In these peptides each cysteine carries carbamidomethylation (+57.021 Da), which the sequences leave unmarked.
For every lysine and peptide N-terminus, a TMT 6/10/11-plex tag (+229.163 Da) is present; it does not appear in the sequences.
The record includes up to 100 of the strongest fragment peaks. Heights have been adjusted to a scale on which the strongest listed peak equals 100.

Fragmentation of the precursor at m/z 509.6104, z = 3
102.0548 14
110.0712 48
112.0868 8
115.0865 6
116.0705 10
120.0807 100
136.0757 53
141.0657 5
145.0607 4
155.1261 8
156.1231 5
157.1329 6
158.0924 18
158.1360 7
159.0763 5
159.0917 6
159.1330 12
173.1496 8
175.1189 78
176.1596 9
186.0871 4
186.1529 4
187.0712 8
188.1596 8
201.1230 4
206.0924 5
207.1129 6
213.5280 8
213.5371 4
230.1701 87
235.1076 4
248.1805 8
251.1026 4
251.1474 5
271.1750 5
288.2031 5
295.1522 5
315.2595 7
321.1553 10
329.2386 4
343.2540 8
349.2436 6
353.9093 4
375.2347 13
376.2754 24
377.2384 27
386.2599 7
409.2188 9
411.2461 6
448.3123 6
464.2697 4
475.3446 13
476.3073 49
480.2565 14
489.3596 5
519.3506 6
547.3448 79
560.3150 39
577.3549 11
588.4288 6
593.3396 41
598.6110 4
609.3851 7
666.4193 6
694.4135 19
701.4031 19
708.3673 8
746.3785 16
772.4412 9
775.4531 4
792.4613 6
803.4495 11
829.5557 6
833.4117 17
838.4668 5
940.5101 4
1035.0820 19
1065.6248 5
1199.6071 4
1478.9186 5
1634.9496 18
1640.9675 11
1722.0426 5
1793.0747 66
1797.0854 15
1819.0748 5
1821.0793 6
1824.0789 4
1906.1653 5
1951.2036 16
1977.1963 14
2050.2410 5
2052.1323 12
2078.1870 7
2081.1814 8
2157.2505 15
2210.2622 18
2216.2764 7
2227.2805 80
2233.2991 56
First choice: FVAFSGEGQSLR - near certain, 99%
Mods: only the fixed ones; Mass error: +0.1 ppm; Matched intensity: 40%; Backbone bonds with an ion: 10 of 11; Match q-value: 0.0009; Source protein: Ubiquitin recognition factor in ER-associated degradation protein 1 (UFD1, Q92890); Protein positions: 290-301; Protein's organism: Homo sapiens; Observed mass: 1525.809 Da
Assigned peaks:
  175.1189 y1 +R
  288.2031 y2 +L
  375.2347 y3 +S
  560.3150 y5 +GQ
  746.3785 y7 +GE
  833.4117 y8 +S
  377.2384 b1 +F
  476.3073 b2 +V
  547.3448 b3 +A
  694.4135 b4 +F
  838.4668 b6 +SG
  158.0924 y1-NH3
  271.1750 y2-NH3
  349.2436 a1
  448.3123 a2
  519.3506 a3
  666.4193 a4
  102.0548 Imm-E
  112.0868 Imm-R-NH3
  120.0807 Imm-F
  230.1701 tag ion

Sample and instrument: This sample is of Homo sapiens origin. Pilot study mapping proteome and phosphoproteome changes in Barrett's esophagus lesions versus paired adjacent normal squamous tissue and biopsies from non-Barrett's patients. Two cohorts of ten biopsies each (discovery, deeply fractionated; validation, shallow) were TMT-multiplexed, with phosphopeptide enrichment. Sample details: material: esophageal biopsy; multiplexed: Barrett's esophagus, paired adjacent normal and non-Barrett's control biopsies. Digestion enzyme: trypsin. Instrument: Q Exactive HF-X. Processing: isotope clusters collapsed and converted to charge 1; other peaks left as measured.